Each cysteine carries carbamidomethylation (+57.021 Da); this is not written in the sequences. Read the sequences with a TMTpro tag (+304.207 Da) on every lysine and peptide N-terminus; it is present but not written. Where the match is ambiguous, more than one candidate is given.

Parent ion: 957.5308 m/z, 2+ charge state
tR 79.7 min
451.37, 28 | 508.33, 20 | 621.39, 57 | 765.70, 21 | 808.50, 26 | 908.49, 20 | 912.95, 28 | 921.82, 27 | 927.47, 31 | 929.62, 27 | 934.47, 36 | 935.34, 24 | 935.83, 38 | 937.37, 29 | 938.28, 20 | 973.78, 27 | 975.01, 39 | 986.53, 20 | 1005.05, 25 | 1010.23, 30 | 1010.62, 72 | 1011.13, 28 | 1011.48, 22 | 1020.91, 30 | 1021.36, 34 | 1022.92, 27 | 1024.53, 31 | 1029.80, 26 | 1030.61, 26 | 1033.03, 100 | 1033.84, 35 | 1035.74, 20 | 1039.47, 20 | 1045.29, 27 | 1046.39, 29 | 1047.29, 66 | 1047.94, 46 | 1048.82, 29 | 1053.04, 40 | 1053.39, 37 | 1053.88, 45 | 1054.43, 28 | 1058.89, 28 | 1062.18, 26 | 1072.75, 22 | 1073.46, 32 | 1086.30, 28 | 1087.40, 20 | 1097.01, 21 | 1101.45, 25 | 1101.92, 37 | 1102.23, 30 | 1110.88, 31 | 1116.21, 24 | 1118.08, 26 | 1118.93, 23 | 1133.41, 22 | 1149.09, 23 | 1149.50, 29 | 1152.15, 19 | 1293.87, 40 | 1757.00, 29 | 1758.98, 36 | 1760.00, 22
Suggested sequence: NSDAGLTWNSLK
How sure: high
PTMs: only the fixed ones
Molecular formula: C72[13C]14H138N18[15N]4O26
Mass error: -1.7 ppm
Cleavages seen: 3 of 11
Neutral mass: 1913.047 Da
Stretches of unproven order: N1-D3, A4-W8, N9-L11
Labelled peaks:
451.37 y1
621.39 b3
765.70 y4
1035.74 y6-NH3
1149.50 b8
1293.87 y9

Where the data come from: Taxon: Macaca mulatta. The sample: run type: fraction series; material: seminal fluid; mixed conditions: pre-THC, moderate THC, heavy THC and post-discontinuation samples plus pooled reference. Peptides were generated by digestion with trypsin. Spectra were acquired on Orbitrap Fusion. The fragment scans are low resolution (about ±0.5 m/z).